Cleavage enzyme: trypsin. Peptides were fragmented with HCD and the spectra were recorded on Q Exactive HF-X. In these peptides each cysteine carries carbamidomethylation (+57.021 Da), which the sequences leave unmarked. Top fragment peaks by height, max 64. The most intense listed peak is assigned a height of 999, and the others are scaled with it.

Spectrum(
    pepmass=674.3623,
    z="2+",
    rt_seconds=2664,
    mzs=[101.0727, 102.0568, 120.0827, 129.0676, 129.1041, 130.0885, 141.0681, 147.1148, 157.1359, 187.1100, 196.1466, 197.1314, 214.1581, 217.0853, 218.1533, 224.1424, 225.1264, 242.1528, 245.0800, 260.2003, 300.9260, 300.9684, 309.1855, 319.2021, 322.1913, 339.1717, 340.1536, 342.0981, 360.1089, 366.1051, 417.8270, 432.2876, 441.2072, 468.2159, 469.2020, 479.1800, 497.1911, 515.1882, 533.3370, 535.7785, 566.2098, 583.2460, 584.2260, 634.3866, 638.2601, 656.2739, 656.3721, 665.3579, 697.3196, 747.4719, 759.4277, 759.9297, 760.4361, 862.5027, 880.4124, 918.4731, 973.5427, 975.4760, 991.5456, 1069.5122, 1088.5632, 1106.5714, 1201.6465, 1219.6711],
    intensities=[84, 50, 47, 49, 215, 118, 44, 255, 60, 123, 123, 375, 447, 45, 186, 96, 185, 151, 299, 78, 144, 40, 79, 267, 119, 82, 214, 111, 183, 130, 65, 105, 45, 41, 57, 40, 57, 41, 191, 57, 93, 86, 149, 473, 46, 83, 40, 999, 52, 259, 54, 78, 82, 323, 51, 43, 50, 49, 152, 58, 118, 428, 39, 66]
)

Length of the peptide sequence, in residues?
12 residues in total.

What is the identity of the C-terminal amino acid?
Lysine, K.

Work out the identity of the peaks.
[(147.1148, "y1"), (218.1533, "y2"), (319.2021, "y3"), (432.2876, "y4"), (533.3370, "y5"), (634.3866, "y6"), (747.4719, "y7"), (862.5027, "y8"), (991.5456, "y9"), (1106.5714, "y10"), (242.1528, "b2"), (129.1041, "y1-H2O"), (130.0885, "y1-NH3"), (309.1855, "y6-NH3²⁺"), (973.5427, "y9-H2O"), (1088.5632, "y10-H2O"), (1201.6465, "y11-H2O"), (224.1424, "b2-H2O"), (225.1264, "b2-NH3"), (339.1717, "b3-H2O"), (340.1536, "b3-NH3"), (468.2159, "b4-H2O"), (469.2020, "b4-NH3"), (583.2460, "b5-H2O"), (584.2260, "b5-NH3"), (697.3196, "b6-NH3"), (101.0727, "a1"), (214.1581, "a2"), (665.3579, "parent-H2O²⁺"), (217.0853, "internal DE-CO"), (245.0800, "internal DE"), (342.0981, "internal DED-H2O"), (360.1089, "internal DED"), (102.0568, "immonium E")]

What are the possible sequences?
  QLDEDITTLTAK [secure]

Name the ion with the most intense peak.
The ion at m/z 665.3579 is parent-H2O²⁺, corresponding to the whole peptide after loss of water.

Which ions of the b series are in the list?
b2.

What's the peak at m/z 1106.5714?
The peak at m/z 1106.5714 is y10: the last 10 residues (DEDITTLTAK), charge 1+.